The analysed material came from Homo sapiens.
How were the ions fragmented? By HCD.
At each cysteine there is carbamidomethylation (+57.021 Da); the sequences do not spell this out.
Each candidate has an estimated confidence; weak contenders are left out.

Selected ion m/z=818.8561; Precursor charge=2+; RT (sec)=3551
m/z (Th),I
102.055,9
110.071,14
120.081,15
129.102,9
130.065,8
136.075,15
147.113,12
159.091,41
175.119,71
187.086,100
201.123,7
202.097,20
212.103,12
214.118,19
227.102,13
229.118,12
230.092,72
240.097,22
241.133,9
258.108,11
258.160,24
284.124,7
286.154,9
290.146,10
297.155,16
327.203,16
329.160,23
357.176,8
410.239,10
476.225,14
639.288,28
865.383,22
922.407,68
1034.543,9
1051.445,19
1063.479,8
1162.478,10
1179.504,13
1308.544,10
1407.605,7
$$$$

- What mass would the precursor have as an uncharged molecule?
  Result 1635.698 Da; calc: (m/z − 1.00728) × 2.

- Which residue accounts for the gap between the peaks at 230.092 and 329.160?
  The distance between the peaks is 99.068, which fits the residue mass of valine (V), 99.068.

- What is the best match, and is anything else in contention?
  [+43.0058]-WVEQEGPEYWDR, probability 99%

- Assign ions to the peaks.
  175.119: y1
290.146: y2
476.225: y3
639.288: y4
865.383: y6
922.407: y7
1051.445: y8
1179.504: y9
1308.544: y10
1407.605: y11
230.092: b1
329.160: b2
1162.478: y9-NH3
202.097: a1
201.123: VE-CO internal
227.102: PE internal
229.118: VE internal
240.097: EQ-H2O internal
258.108: EQ internal
284.124: EGP internal
357.176: VEQ internal
102.055: imm(E)
136.075: imm(Y)
159.091: imm(W)

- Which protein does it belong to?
  HLA class I histocompatibility antigen, C alpha chain (HLA-C, P10321), residues 75 to 86.

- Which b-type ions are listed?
  b1 and b2.

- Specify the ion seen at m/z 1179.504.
  The ion y9 accounts for m/z 1179.504: the last 9 residues (QEGPEYWDR), charge 1+.

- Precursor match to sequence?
  The expected m/z is 818.8550, making the error +1.4 ppm.